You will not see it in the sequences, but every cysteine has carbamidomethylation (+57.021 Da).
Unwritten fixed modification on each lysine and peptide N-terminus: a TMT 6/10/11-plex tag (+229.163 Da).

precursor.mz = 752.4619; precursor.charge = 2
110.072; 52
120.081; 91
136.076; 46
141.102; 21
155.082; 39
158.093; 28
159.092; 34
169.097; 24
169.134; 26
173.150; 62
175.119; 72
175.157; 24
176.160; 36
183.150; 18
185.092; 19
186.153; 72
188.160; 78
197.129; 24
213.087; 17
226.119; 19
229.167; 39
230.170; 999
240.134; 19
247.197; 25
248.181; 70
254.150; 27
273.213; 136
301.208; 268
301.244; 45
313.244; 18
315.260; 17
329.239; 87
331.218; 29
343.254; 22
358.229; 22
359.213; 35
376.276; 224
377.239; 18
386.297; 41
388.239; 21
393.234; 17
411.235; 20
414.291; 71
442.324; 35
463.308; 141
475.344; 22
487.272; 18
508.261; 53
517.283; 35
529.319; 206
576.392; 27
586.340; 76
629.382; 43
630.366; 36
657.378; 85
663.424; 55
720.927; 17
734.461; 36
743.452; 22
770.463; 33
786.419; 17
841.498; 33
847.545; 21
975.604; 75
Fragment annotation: y1+ +K (376.276), y2+ +S (463.308), y3+ +L (576.392), y4+ +S (663.424), y5+ +A (734.461), y6+ +L (847.545), y8+ +GA (975.604), b1+ +A (301.208), b2+ +I (414.291), b3+ +D (529.319), b4+ +G (586.340), b5+ +A (657.378), b6+ +L (770.463), b7+ +A (841.498), a1+ (273.213), a2+ (386.297), a5+ (629.382), parent-H2O++ (743.452), whole tag (230.170)
Candidates:
#1 AIDGALASLSK [99%]
Elemental formula: C61[13C]8H120N14[15N]2O20
Monoisotopic mass: 1502.9074 Da
Precursor error: +1.2 ppm
Backbone bonds with an ion: 10 of 10
Measured neutral mass: 1502.909 Da
Residues whose order the peaks leave open: none

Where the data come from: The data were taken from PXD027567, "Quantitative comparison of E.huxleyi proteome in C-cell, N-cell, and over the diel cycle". The sample was sourced from Emiliania huxleyi. Protein cleavage by trypsin. The fragmentation method was HCD, and the measurements were made on Q Exactive HF.